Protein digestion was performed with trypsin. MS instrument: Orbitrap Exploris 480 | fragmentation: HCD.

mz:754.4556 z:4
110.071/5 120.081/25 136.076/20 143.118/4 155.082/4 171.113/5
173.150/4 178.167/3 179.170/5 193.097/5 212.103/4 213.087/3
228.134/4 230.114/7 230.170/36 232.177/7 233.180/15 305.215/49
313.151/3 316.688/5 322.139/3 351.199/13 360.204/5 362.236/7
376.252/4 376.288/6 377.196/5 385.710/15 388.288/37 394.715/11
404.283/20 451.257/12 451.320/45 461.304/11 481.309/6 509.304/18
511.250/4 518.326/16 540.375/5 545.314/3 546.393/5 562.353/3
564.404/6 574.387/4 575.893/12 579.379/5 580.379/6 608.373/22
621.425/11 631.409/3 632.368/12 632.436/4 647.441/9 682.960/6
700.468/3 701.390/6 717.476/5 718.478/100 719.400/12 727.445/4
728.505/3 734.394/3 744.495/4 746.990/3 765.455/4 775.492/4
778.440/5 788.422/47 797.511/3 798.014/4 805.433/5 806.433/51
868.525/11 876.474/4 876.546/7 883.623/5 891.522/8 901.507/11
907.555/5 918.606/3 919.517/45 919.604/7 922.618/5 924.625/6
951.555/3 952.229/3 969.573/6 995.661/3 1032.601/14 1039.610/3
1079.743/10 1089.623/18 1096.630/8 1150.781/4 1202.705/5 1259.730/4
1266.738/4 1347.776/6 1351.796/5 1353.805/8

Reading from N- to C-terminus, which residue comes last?
K = lysine.

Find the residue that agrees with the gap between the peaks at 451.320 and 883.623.
The observed gap, 432.303, agrees with the residue mass of lysine (K) with a TMTpro tag, 432.302.

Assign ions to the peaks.
  451.32 y1 +K[TMTpro]
  883.62 y2 +K[TMTpro]
  1079.74 y4 +PV
  540.38 y4^2+
  362.24 b1 +[TMTpro]-G
  509.30 b2 +F
  608.37 b3 +V
  868.53 b5 +FI
  969.57 b6 +T
  951.56 b6-H2O
  481.31 a2
  580.38 a3
  120.08 imm. F
  305.22 intact tag

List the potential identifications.
  [TMTpro]-GFVFITFK[TMTpro]EEEPVK[TMTpro]K[TMTpro] (prob. 0.99)

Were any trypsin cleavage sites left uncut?
It contains 2, located after K8 and K14.

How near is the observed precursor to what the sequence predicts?
The calculated value is m/z 754.4572, and the resulting error is -2.2 ppm.

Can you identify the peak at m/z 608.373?
The m/z 608.373 peak is b3, meaning the first 3 residues (GFV), charge 1+.

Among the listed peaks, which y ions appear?
y1, y2 and y4.